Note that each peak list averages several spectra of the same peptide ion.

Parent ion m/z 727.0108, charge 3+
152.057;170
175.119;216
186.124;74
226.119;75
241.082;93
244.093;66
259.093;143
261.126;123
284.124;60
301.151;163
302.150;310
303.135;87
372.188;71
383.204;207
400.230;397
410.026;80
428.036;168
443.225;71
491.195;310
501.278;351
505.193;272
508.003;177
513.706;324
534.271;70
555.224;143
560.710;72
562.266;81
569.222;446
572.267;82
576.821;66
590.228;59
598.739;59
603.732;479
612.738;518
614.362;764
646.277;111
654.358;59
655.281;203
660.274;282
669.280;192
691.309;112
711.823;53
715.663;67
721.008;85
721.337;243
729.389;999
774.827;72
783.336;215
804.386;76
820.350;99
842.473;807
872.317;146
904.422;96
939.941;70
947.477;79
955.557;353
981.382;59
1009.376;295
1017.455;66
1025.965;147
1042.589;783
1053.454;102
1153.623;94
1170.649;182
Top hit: KGDAAEGY(+79.97)HQSLIDITPQR (prob. 70%); KGDAAEGY(+79.97)HQSLIN(+0.98)ITPQR (prob. 20%)
Ion assignments for the first candidate: y1 (175.119), y3 (400.230), y4 (501.278), y5 (614.362), y6 (729.389), y7 (842.473), y8 (955.557), y9 (1042.589), y10 (1170.649), y11^2 (654.358), y13^2 (804.386), y15^2 (904.422), y16^2 (939.941), y18^2 (1025.965), b2 (186.124), b3 (301.151), b4 (372.188), b5 (443.225), b6 (572.267), b8 (872.317), b9 (1009.376), b9^2 (505.193), b10^2 (569.222), b11^2 (612.738), b12^2 (669.280), b14^2 (783.336), y3-17 (383.204), y10-17 (1153.623), y10-18^2 (576.821), y18-17^2 (1017.455), b3-17 (284.124), b10-17^2 (560.710), b11-18^2 (603.732), b12-18^2 (660.274), b14-17^2 (774.827), a9 (981.382), p-18^3 (721.008), p-17^3 (721.337), internal-PQ (226.119), internal-GDA (244.093)

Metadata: The origin of the sample is Escherichia coli. Peptide fragmentation: HCD.